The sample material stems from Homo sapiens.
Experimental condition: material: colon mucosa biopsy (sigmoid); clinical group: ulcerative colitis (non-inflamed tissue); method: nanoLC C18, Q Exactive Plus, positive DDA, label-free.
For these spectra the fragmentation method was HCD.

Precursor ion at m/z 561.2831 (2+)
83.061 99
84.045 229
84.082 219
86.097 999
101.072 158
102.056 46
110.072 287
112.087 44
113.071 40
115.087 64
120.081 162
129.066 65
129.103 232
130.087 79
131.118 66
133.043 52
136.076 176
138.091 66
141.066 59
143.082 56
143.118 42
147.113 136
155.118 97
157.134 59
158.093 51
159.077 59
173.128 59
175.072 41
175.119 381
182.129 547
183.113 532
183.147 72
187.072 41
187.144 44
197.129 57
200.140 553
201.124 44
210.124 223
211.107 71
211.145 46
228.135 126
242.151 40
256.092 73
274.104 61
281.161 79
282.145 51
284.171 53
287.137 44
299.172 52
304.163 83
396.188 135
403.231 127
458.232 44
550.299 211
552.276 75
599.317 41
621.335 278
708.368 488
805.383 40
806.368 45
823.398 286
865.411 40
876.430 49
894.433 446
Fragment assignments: 175.119 y1, 304.163 y2, 403.231 y3, 550.299 y4, 621.335 y5, 708.368 y6, 823.398 y7, 894.433 y8, 228.135 b2, 299.172 b3, 158.093 y1-NH3, 287.137 y2-NH3, 805.383 y7-H2O, 806.368 y7-NH3, 876.430 y8-H2O, 210.124 b2-H2O, 211.107 b2-NH3, 281.161 b3-H2O, 282.145 b3-NH3, 396.188 b4-H2O, 101.072 a1, 200.140 a2, 552.276 parent-H2O²⁺, 141.066 int SA-H2O, 159.077 int SA, 187.072 int AN[Deamidated], 256.092 int AN[Deamidated]S-H2O, 274.104 int AN[Deamidated]S, 84.045 immonium E-H2O, 102.056 immonium E, 112.087 immonium R-NH3, 120.081 immonium F
Candidate: QVAN[Deamidated]SAFVER
Match probability: 99%
Competing matches: -
Formula: C48H76N14O17; Calculated mass: 1120.5513 Da; Matched intensity: 52%; Cleavages seen: 8 of 9; Observed mass: 1120.552 Da; Order not shown by the fragments: Q1-V2